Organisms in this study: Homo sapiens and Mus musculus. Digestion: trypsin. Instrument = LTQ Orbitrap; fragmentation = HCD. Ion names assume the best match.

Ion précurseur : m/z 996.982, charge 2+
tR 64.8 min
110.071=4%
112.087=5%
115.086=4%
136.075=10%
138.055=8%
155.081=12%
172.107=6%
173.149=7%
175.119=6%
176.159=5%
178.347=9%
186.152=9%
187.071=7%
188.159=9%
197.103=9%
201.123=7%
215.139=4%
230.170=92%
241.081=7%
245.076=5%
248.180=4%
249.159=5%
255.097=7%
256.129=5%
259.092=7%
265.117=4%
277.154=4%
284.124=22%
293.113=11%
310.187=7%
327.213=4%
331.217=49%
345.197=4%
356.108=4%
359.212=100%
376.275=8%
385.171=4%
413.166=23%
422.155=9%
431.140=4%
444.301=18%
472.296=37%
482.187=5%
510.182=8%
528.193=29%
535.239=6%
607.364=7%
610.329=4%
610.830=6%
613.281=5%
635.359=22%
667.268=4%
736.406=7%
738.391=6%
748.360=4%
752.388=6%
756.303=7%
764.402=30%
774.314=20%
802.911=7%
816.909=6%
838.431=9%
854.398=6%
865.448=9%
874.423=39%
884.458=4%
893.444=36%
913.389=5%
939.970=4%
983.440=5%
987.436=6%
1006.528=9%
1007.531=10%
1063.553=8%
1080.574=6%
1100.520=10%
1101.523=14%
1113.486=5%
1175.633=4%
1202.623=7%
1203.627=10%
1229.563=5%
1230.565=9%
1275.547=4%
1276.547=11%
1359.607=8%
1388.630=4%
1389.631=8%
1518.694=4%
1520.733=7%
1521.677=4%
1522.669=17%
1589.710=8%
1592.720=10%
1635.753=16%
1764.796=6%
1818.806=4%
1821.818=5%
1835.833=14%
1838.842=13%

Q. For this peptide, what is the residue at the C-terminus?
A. That is aspartate (D).

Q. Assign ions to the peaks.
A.
| m/z | ion |
|---|---|
| 359.212 | b1 |
| 230.170 | intact tag |
| 331.217 | a1 |
| 472.296 | b2 |
| 893.444 | b5 |
| 764.402 | b4 |
| 528.193 | int. PGEED |
| 413.166 | int. PGEE |
| 284.124 | int. PGE |
| 635.359 | b3 |
| 774.314 | y7 |
| 444.301 | a2 |
| 1007.531 | b6 iso1 |
| 136.075 | Y immonium |
| 1203.627 | b8-NH3 iso1 |
| 1100.520 | y10 |
| 422.155 | int. YEE |
| 865.448 | a5 |
| 1006.528 | b6 |
| 1063.553 | b7 |
| 756.303 | y7-H2O |
| 736.406 | a4 |
| 1202.623 | b8-NH3 |
| 607.364 | a3 |
| 535.239 | int. IYEE |
| 987.436 | y9 |
| 112.087 | R-NH3 immonium |
| 913.389 | y8-NH3 |
| 1229.563 | y11 |
| 610.329 | b8(2+) |
| 431.140 | int. GEED |
| 327.213 | int. LGR |
| 1521.677 | y13 |

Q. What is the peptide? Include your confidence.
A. [TMT6plex]-EIYEELGRPGEEDLD
Confidence: secure, 99%
Alternatives: n/a

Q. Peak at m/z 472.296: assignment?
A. Assignment for m/z 472.296: b2, i.e. the first 2 residues (EI), charge 1+.

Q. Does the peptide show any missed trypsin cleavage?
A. No.